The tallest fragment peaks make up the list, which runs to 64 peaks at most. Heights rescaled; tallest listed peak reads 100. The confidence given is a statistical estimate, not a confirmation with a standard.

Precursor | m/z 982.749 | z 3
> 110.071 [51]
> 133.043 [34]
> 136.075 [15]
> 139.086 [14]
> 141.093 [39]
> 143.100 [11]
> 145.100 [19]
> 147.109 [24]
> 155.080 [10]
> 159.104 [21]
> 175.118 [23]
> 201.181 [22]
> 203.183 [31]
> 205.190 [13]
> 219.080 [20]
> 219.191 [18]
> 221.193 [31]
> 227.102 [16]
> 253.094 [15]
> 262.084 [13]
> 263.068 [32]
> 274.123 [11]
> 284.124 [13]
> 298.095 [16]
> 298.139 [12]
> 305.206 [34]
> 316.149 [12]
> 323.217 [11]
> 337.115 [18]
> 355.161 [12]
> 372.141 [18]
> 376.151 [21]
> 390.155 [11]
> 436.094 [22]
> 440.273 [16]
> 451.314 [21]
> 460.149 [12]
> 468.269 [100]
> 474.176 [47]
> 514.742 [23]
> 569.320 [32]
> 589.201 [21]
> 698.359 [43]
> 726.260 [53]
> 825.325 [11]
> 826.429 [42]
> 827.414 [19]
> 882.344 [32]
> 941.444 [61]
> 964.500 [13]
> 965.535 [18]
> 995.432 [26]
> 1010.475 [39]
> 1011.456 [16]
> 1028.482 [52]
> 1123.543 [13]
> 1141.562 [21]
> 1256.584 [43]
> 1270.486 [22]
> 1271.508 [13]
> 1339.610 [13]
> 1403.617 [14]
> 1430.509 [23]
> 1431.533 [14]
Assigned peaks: 337.12 = y3; 474.18 = y4; 589.20 = y5; 726.26 = y6; 825.33 = y7; 882.34 = y8; 995.43 = y9; 1270.49 = y11; 1430.51 = y12; 468.27 = b1; 569.32 = b2; 698.36 = b3; 826.43 = b4; 941.44 = b5; 1028.48 = b6; 1141.56 = b7; 1256.58 = b8; 1403.62 = b9; 1010.48 = b6-18; 1011.46 = b6-17; 1123.54 = b7-18; 440.27 = a1; 253.09 = HD internal; 262.08 = C[+57.0215]T internal; 263.07 = DM[+15.9949] internal; 298.10 = HC[+57.0215] internal; 298.14 = DSI-18 internal; 316.15 = DSI internal; 376.15 = IDM[+15.9949] internal; 436.09 = C[+57.0215]C[+57.0215]D internal; 110.07 = H immonium; 133.04 = C(cam) immonium; 136.08 = Y immonium
Top candidate: [+304.2054]-YTEQDSIDM[+15.9949]LC[+57.0215]C[+57.0215]DLGVHDHC[+57.0215]TG
Confidence in the match: firm, 99%
PTMs: an iTRAQ 8-plex tag on the N-terminus, oxidation on M9, carbamidomethylation on C11, carbamidomethylation on C12 and carbamidomethylation on C20 | Molecular formula: C112[13C]7H184N33[15N]O45S4 | Monoisotopic mass: 2945.2243 Da | Backbone bonds with an ion: 18 of 21 | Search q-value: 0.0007 | Species: Penaeus vannamei

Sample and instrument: The sample under study is from Penaeus vannamei. Recorded for this sample: material: hepatopancreas; treatment: white spot syndrome virus infection; time: 12 h post infection. The protease here was trypsin. For these measurements the instrument was Q Exactive HF.